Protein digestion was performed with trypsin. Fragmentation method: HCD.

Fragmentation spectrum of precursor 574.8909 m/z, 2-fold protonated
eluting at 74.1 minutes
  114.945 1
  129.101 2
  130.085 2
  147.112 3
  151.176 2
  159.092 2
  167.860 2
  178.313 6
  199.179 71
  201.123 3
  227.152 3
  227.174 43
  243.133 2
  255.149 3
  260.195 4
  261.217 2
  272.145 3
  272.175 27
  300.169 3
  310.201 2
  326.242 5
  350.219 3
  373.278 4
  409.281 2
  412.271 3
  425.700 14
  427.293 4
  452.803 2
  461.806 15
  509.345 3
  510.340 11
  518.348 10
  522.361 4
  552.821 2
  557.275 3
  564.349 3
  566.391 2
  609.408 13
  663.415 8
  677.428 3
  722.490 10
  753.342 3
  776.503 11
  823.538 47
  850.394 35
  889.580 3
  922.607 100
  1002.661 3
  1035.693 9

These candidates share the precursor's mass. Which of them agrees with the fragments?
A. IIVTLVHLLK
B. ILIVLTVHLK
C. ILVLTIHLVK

The answer is A, IIVTLVHLLK. Ion matches (b and y): 18 for A, 9 for B and 11 for C.

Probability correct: 99%
Fragment ions: y1-H2O = 129.10, y1-NH3 = 130.09, y1 = 147.11, a2 = 199.18, internal VT = 201.12, b2 = 227.17, y2 = 260.20, b3 = 326.24, internal LVH = 350.22, y3 = 373.28, b4-H2O = 409.28, y7++ = 412.27, b4 = 427.29, y8-H2O++ = 452.80, y8++ = 461.81, y9-H2O++ = 509.35, y4 = 510.34, y9++ = 518.35, b5-H2O = 522.36, y5 = 609.41, y6 = 722.49, b7 = 776.50, y7 = 823.54, b8 = 889.58, y8 = 922.61, b9 = 1002.66, y9 = 1035.69